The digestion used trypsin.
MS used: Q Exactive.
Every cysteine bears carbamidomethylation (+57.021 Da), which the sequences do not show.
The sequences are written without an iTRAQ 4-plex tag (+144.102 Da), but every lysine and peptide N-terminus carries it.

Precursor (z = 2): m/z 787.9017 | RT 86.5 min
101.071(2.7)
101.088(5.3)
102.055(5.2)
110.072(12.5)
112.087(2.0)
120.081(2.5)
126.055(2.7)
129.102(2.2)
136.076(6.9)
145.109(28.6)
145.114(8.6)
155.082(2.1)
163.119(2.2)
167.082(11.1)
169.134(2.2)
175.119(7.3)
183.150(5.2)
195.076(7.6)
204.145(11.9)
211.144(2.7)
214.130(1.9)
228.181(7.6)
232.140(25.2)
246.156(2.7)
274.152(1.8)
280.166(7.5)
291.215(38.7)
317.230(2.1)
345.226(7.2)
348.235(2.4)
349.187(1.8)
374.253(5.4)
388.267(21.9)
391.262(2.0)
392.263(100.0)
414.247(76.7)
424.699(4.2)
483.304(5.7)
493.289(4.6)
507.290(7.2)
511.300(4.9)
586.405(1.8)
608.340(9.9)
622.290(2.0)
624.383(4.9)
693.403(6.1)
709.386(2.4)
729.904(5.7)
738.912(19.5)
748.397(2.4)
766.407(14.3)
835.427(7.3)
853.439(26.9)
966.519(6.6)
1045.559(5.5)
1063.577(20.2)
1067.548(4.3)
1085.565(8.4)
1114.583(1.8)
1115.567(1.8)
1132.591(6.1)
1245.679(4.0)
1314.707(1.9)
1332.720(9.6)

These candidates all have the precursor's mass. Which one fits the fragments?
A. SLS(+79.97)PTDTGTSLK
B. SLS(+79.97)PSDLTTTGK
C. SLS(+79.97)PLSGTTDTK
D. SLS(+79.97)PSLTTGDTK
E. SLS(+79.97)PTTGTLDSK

Option C, SLS(+79.97)PLSGTTDTK. Ion types: b and y; matched: 5 for A, 6 for B, 11 for C, 8 for D and 5 for E.

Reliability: secure
Assignments:
145.109 tag ion
183.150 internal PL-CO
204.145 a_1
211.144 internal PL
232.140 b_1
291.215 y_1
317.230 a_2
345.226 b_2
374.253 y_2-H2O
392.263 y_2
414.247 b_3-H3PO4
507.290 y_3
511.300 b_4-H3PO4
608.340 y_4
624.383 b_5-H3PO4
709.386 y_5
738.912 prec-H3PO4++
748.397 y_6-H2O
766.407 y_6
835.427 y_7-H2O
853.439 y_7
966.519 y_8
1045.559 y_9-H2O
1063.577 y_9
1085.565 b_10-H3PO4
1132.591 y_10-H3PO4
1245.679 y_11-H3PO4